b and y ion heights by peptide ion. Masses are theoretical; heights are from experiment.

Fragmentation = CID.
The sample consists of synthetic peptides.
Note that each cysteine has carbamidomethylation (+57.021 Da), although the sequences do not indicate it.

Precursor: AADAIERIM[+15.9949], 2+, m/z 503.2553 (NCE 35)
143.08 1 b2
166.05 19 y1
258.11 3 b3
279.14 20 y2
329.15 22 b4
339.19 5 y5 2+
364.19 1 b7 2+
420.73 5 b8 2+
432.22 59 y7 2+
435.24 34 y3
442.23 49 b5
467.74 11 y8 2+
564.28 100 y4
571.27 16 b6
677.37 36 y5
727.37 24 b7
840.46 45 b8
863.43 28 y7

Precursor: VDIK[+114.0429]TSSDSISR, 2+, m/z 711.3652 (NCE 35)
262.15 9 y2
328.19 4 b3
375.24 3 y3
462.27 19 y4
547.78 46 y9 2+
570.32 34 b4
577.29 11 y5
604.32 94 y10 2+
661.83 14 y11 2+
664.33 16 y6
671.37 18 b5
751.36 46 y7
758.40 7 b6
845.44 5 b7
852.41 100 y8
960.46 9 b8
1047.50 2 b9
1094.54 15 y9
1160.58 7 b10
1247.61 3 b11

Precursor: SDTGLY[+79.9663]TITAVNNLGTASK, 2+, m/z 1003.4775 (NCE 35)
305.18 2 y3
406.23 3 y4
463.25 13 y5
474.22 4 b5
576.34 8 y6
594.83 1 y12 2+
645.36 2 y13 2+
690.38 14 y7
717.25 14 b6
766.87 2 y14 2+
804.42 100 y8
818.30 9 b7
823.41 4 y15 2+
902.45 14 y17 2+
903.49 79 y9
931.38 26 b8
974.53 58 y10
1032.43 13 b9
1075.57 93 y11
1103.47 19 b10
1188.66 22 y12
1202.53 31 b11
1289.71 34 y13
1316.58 6 b12
1430.62 6 b13
1532.74 22 y14
1543.70 14 b14
1600.73 3 b15
1645.82 2 y15
1701.77 2 b16
1702.84 1 y16
1772.81 4 b17
1859.84 2 b18

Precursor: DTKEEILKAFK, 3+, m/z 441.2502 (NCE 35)
217.08 6 b2
303.70 12 y5 2+
360.24 29 y6 2+
365.22 24 y3
424.77 12 y7 2+
474.22 6 b4
489.29 29 y8 2+
493.31 18 y4
553.33 100 y9 2+
588.32 18 b10 2+
603.26 29 b5
603.86 12 y10 2+
606.40 18 y5
716.35 12 b6

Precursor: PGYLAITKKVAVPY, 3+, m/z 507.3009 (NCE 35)
155.08 1 b2
182.08 3 y1
279.13 53 y2
318.14 8 b3
378.20 2 y3
402.75 7 y7 2+
431.23 8 b4
453.28 4 y8 2+
486.80 2 b9 2+
536.33 5 b10 2+
571.85 10 b11 2+
615.35 9 b6
621.38 100 b12 2+
669.91 7 b13 2+
676.40 2 y6
683.41 9 y12 2+
711.92 22 y13 2+
716.40 2 b7

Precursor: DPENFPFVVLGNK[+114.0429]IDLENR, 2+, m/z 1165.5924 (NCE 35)
342.13 2 b3
418.20 9 y3
456.17 8 b4
531.29 46 y4
586.80 3 y9 2+
603.24 40 b5
643.35 1 y10 2+
646.32 40 y5
700.29 2 b6
742.41 2 y12 2+
759.40 23 y6
786.40 2 b13 2+
815.95 2 y13 2+
847.36 7 b7
864.48 15 y14 2+
938.01 14 y15 2+
946.43 26 b8
995.03 39 y16 2+
1001.54 20 y7
1045.50 25 b9
1059.55 19 y17 2+
1115.58 20 y8
1172.60 81 y9
1215.60 5 b11
1285.69 100 y10
1329.65 3 b12
1384.75 90 y11
1483.82 22 y12
1571.79 8 b13
1630.89 6 y13
1684.87 15 b14
1727.94 98 y14
1799.90 9 b15
1875.01 7 y15
1912.98 5 b16
1989.06 2 y16

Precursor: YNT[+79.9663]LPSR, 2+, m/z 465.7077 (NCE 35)
175.12 4 y1
262.15 5 y2
278.11 40 b2
359.20 100 y3
384.18 1 y6 2+
459.13 8 b3
472.29 26 y4
572.21 5 b4
653.30 14 y5
669.26 3 b5
767.34 6 y6

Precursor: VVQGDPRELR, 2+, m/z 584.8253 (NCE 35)
175.12 3 y1
199.14 1 b2
288.20 29 y2
327.20 8 b3
335.70 100 y5 2+
384.22 4 b4
417.25 4 y3
485.76 6 y8 2+
497.77 1 b9 2+
499.25 20 b5
535.29 2 y9 2+
573.35 2 y4
670.40 59 y5
752.40 2 b7
842.45 2 y7
881.45 32 b8
970.51 1 y8
994.53 5 b9